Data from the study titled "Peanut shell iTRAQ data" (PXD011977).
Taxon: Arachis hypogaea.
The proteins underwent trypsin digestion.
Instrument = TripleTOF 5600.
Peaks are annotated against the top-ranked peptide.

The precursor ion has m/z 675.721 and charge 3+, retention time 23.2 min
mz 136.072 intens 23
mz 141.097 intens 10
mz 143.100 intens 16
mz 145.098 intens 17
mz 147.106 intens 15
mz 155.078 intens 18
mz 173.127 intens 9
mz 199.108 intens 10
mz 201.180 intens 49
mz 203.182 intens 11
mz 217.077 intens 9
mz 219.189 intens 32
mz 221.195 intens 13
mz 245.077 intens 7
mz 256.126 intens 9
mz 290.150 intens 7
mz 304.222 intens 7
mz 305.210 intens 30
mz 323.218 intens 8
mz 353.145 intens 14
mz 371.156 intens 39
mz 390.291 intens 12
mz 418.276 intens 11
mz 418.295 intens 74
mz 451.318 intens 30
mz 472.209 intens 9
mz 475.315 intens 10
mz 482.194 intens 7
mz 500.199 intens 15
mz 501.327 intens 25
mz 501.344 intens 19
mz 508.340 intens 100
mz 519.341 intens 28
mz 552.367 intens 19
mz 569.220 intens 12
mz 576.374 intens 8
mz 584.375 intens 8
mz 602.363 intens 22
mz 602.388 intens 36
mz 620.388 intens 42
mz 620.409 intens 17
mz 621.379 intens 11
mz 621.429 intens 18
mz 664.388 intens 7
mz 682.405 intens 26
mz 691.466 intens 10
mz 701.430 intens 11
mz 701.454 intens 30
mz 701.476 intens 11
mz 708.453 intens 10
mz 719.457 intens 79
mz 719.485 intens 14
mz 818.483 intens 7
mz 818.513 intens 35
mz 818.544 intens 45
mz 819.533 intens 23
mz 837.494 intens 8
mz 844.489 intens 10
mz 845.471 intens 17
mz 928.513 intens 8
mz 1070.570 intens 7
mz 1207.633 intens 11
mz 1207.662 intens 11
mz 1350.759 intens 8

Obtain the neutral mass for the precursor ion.
Using (m/z − 1.00728) × 3, the mass is 2024.141 Da.

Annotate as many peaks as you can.
451.318 y1 | 508.340 y2 | 621.429 y3 | 708.453 y4 | 837.494 y5 | 1207.633 y9 | 418.295 b1 | 519.341 b2 | 620.388 b3 | 719.457 b4 | 501.327 b2-H2O | 602.388 b3-H2O | 701.454 b4-H2O | 691.466 a4 | 245.077 internal DE | 256.126 internal PGT | 371.156 internal PGTD | 500.199 internal PGTDE | 305.210 whole tag

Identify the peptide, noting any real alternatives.
[+304.2054]-ITTVVPGTDESIGK[+304.2054] (confidence 99%)